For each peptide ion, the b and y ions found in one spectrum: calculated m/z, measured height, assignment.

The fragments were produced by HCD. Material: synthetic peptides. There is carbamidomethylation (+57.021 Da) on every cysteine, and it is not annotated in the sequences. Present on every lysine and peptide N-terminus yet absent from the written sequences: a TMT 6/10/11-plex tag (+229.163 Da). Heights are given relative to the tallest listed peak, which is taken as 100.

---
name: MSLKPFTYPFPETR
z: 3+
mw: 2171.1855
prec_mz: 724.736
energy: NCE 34
ms2:
  175.119: 22  # y1
  276.167: 100  # y2
  361.211: 13  # b1
  448.243: 9  # b2
  459.796: 87  # b4++
  502.262: 13  # y4
  561.327: 9  # b3
  581.857: 22  # b6++
  632.380: 43  # b7++
  713.912: 74  # b8++
  746.383: 39  # y6
  762.438: 9  # b9++
  806.440: 9  # y11++
  835.973: 35  # b10++
  906.498: 13  # y13++
  909.446: 9  # y7
  918.585: 9  # b4
  949.020: 26  # b12++
  999.544: 4  # b13++
  1010.494: 13  # y8
  1254.615: 35  # y10

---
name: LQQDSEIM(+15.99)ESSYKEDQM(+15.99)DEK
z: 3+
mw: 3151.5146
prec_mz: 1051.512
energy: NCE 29
ms2:
  343.254: 42  # b1
  376.276: 37  # y1
  471.313: 32  # b2
  505.318: 100  # y2
  599.371: 16  # b3
  620.345: 11  # y3
  714.398: 82  # b4
  748.887: 8  # y8++
  767.381: 3  # y4
  801.430: 8  # b5
  830.419: 8  # y9++
  873.935: 11  # y10++
  895.439: 32  # y5
  917.451: 18  # y11++
  930.473: 39  # b6
  981.972: 5  # y12++
  1007.514: 18  # b13++
  1010.466: 18  # y6
  1043.557: 26  # b7
  1055.490: 5  # y13++
  1072.035: 13  # b14++
  1112.032: 5  # y14++
  1129.549: 50  # b15++
  1139.509: 11  # y7
  1176.553: 3  # y15++
  1190.592: 5  # b8
  1193.578: 8  # b16++
  1220.069: 16  # y16++
  1319.635: 8  # b9
  1324.609: 24  # b18++
  1389.130: 8  # b19++
  1405.641: 5  # y19++
  1406.667: 5  # b10
  1493.699: 3  # b11
  1496.767: 3  # y8
  1656.762: 3  # b12

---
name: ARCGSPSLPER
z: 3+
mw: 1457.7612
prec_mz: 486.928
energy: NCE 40
ms2:
  175.119: 100  # y1
  201.111: 3  # y3++
  229.158: 14  # b2++
  301.169: 1  # y5++
  301.207: 8  # b1
  304.162: 5  # y2
  309.173: 4  # b3++
  337.684: 5  # b4++
  349.695: 9  # y6++
  381.200: 15  # b5++
  401.214: 50  # y3
  421.722: 1  # y8++
  429.726: 5  # b6++
  457.308: 8  # b2
  473.242: 68  # b7++
  514.298: 16  # y4
  529.784: 24  # b8++
  578.311: 3  # b9++
  579.788: 2  # y10++
  601.330: 41  # y5
  642.832: 11  # b10++
  674.361: 2  # b4
  698.383: 54  # y6
  761.393: 4  # b5
  785.415: 6  # y7
  842.437: 13  # y8
  858.445: 1  # b6
  945.477: 16  # b7
  1002.467: 11  # y9
  1058.561: 5  # b8

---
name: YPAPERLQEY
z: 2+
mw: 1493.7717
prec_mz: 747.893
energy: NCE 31
ms2:
  182.081: 2  # y1
  393.234: 56  # b1
  472.264: 6  # b6++
  490.286: 2  # b2
  528.806: 1  # b7++
  551.780: 2  # y9++
  561.323: 16  # b3
  592.835: 4  # b8++
  657.356: 15  # b9++
  708.367: 7  # y5
  787.419: 5  # b5
  934.463: 10  # y7
  1005.500: 4  # y8
  1102.553: 100  # y9

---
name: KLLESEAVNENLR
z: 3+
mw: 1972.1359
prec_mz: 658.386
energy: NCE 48
ms2:
  175.119: 100  # y1
  288.203: 21  # y2
  294.218: 82  # b1++
  350.760: 56  # b2++
  402.246: 36  # y3
  407.302: 36  # b3++
  471.823: 65  # b4++
  515.339: 39  # b5++
  531.289: 9  # y4
  579.860: 91  # b6++
  587.428: 28  # b1
  615.379: 42  # b7++
  645.331: 16  # y5
  664.913: 5  # b8++
  700.512: 11  # b2
  744.400: 10  # y6
  813.596: 5  # b3
  815.437: 18  # y7
  942.639: 4  # b4
  944.480: 5  # y8
  1029.671: 2  # b5
  1031.512: 11  # y9
  1158.714: 4  # b6
  1160.554: 5  # y10
  1229.751: 2  # b7
  1273.638: 5  # y11
  1386.722: 4  # y12

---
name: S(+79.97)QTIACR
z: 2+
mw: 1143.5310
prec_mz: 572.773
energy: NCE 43
ms2:
  175.119: 100  # y1
  335.150: 14  # y2
  397.169: 8  # b1
  406.187: 24  # y3
  519.271: 19  # y4
  620.318: 15  # y5
  626.275: 4  # b3
  748.377: 11  # y6
  810.396: 7  # b5

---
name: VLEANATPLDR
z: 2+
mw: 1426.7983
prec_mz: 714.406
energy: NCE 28
ms2:
  175.119: 100  # y1
  290.146: 4  # y2
  329.239: 65  # b1
  442.323: 26  # b2
  500.283: 17  # y4
  571.365: 33  # b3
  601.330: 6  # y5
  642.402: 12  # b4
  672.367: 7  # y6
  756.445: 12  # b5
  786.410: 8  # y7
  827.482: 13  # b6
  857.448: 22  # y8
  928.530: 34  # b7
  986.490: 13  # y9
  1099.574: 34  # y10
  1138.667: 2  # b9
  1253.694: 31  # b10

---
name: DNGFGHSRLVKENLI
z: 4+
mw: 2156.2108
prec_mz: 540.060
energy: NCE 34
ms2:
  132.102: 9  # y1
  245.186: 3  # y2
  345.197: 11  # b1
  367.519: 2  # b8+++
  429.209: 1  # b6++
  438.237: 2  # b10+++
  459.240: 4  # b2
  479.963: 3  # y10+++
  488.271: 2  # y4
  516.262: 26  # b3
  547.993: 2  # y12+++
  550.775: 1  # b8++
  557.323: 5  # b11+++
  600.337: 15  # b12+++
  638.351: 100  # b13+++
  650.911: 11  # y9++
  663.330: 4  # b4
  676.046: 14  # b14+++
  719.441: 5  # y10++
  720.351: 7  # b5
  747.951: 14  # y11++